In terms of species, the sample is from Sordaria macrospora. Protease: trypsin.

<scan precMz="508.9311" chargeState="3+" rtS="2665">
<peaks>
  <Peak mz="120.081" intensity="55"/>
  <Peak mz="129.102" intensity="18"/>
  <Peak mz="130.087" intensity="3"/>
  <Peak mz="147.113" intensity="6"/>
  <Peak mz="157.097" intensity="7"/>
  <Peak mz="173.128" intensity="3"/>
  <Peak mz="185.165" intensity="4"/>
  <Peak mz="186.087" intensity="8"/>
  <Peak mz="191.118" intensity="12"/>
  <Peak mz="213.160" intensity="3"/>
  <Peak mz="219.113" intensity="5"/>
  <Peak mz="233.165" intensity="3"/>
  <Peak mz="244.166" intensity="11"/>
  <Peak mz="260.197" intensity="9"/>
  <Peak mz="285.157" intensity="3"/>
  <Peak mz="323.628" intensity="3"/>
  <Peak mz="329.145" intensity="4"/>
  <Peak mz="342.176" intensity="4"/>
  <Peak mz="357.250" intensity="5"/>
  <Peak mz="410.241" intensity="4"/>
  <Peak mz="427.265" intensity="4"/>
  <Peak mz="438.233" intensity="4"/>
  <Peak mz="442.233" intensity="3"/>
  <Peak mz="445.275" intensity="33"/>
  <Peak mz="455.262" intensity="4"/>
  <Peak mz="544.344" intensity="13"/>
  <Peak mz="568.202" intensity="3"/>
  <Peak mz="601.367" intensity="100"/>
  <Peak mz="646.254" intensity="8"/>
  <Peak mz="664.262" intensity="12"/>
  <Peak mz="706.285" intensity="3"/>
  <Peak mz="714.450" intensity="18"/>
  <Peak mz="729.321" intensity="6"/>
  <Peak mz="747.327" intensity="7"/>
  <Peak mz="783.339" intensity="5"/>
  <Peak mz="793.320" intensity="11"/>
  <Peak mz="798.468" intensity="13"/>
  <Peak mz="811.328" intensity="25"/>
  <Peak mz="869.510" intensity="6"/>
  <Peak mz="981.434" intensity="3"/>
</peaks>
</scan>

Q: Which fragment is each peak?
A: {"147.113": "y_1", "260.197": "y_2", "445.275": "y_4", "544.344": "y_5", "601.367": "y_6", "714.450": "y_7", "664.262": "b_6", "811.328": "b_7", "981.434": "b_9", "129.102": "y_1-H2O", "130.087": "y_1-NH3", "427.265": "y_4-H2O", "646.254": "b_6-H2O", "323.628": "b_6-H2O²⁺", "747.327": "b_7-CH4SO", "793.320": "b_7-H2O", "783.339": "a_7", "157.097": "int GV", "186.087": "int GQ", "285.157": "int VGQ", "342.176": "int GVGQ", "120.081": "immonium F"}

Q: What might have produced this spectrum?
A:
1. DKDM[+15.9949]TGFIGVGQLK - secure, 99%

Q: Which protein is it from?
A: Calmodulin (SMACR_04743, A0A8S9A6H6), residues 85 to 98.